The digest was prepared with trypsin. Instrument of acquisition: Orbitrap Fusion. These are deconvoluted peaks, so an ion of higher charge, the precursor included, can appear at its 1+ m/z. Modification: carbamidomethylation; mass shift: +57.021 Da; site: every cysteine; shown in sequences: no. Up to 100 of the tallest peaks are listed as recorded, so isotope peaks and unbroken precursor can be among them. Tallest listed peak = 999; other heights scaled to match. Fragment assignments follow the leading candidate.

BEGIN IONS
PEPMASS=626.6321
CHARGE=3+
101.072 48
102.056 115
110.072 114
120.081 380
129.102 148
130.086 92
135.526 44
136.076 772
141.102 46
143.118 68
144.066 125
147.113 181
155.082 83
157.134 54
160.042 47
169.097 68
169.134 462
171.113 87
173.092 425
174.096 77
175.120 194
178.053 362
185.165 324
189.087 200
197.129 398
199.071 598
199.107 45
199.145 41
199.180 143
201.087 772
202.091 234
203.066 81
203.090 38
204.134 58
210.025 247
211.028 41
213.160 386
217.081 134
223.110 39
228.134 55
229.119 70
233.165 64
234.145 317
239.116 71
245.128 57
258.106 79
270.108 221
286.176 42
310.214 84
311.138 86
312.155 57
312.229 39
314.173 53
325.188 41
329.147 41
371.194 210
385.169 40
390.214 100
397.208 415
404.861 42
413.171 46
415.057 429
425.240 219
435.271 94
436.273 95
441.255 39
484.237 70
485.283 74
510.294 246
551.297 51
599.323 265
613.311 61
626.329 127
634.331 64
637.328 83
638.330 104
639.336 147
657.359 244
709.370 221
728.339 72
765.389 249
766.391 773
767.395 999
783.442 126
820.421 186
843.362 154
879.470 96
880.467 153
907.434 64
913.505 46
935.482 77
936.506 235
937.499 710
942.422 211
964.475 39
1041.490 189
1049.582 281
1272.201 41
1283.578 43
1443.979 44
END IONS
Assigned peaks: y1+ +K 147.113; y2+ +S 234.145; y3+ +Y 397.208; y3++ 199.107; y4+ +I 510.294; y5+ +F 657.359; y6+ +Y 820.421; y8+ +GS 964.475; b2+ +DT 217.081; b4+ +AP 385.169; b5+ +V 484.237; y1-H2O+ 129.102; y1-NH3+ 130.086; b2-H2O+ 199.071; b3-H2O+ 270.108; a2+ 189.087; PVL internal 310.214; PVLD internal 425.240; F immonium 120.081; Y immonium 136.076
Interpretation: DTAPVLDSDGSYFIYSK (99%)
PTMs: none
Elemental formula: C85H124N18O30
Mass error: +0.7 ppm
Matched intensity: 27%
Cleavages seen: 10 of 16
Order not fixed by the main ion series: D1-T2, A3-P4, L6-D9, G10-S11